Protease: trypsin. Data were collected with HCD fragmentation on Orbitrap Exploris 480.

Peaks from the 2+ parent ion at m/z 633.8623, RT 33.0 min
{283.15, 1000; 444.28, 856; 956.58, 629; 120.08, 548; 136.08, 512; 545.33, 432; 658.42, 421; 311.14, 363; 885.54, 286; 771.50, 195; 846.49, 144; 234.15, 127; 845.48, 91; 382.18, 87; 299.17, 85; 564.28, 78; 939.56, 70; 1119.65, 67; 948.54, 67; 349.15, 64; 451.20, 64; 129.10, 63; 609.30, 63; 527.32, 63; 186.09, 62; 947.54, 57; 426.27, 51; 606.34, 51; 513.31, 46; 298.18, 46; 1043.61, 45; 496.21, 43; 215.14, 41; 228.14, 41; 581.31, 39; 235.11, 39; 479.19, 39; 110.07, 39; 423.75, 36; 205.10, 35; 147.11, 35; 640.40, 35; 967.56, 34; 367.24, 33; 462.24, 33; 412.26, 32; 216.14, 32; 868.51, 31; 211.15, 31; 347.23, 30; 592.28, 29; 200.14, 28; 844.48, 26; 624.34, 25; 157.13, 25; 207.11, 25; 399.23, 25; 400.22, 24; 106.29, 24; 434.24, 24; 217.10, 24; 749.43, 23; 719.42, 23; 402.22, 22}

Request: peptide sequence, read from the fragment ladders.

The neutral mass is 1265.710 Da for the 2+ precursor at m/z 633.8623.

y ladder (C-terminus first), start = water + proton (19.018):
y1 147.11: +128.09 = K
y2 234.15: +87.04 = S
y3 347.23: +113.08 = L/I
y4 444.28: +97.05 = P
y5 545.33: +101.05 = T
y6 658.42: +113.09 = L/I
y7 771.50: +113.08 = L/I
y8 885.54: +114.04 = N
y9 956.58: +71.04 = A
y10 1119.65: +163.07 = Y
Delta mass, final y ion to intact peptide (MH+): 147.07 = F

b series from the N-terminal end, starting value H+ (1.007):
b2 311.14: +310.13 = possibly F + Y (order not shown)
b3 382.18: +71.04 = A
b5 609.30: +227.12 = possibly A + R, or L/I + N, or Q + V (order not shown)

FYANLITPLSK matches; calculated mass 1265.702 Da. The ladders do not distinguish L from I.

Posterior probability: 99%
Interpreted peaks:
mz,ion
283.15,a2
444.28,y4
956.58,y9
120.08,imm F
136.08,imm Y
545.33,y5
658.42,y6
311.14,b2
885.54,y8
771.50,y7
234.15,y2
382.18,b3
299.17,ANL internal
939.56,y9-17
1119.65,y10
349.15,YAN internal
129.10,y1-18
609.30,b5
527.32,y5-18
186.09,AN internal
426.27,y4-18
298.18,PLS internal
215.14,IT internal
228.14,NL internal
581.31,a5
235.11,YA internal
479.19,b4-17
147.11,y1
640.40,y6-18
462.24,YANL internal
412.26,ANLI internal
216.14,y2-18
868.51,y8-17
211.15,PL internal
347.23,y3
592.28,b5-17
200.14,NL-28 internal
207.11,YA-28 internal
399.23,TPLS internal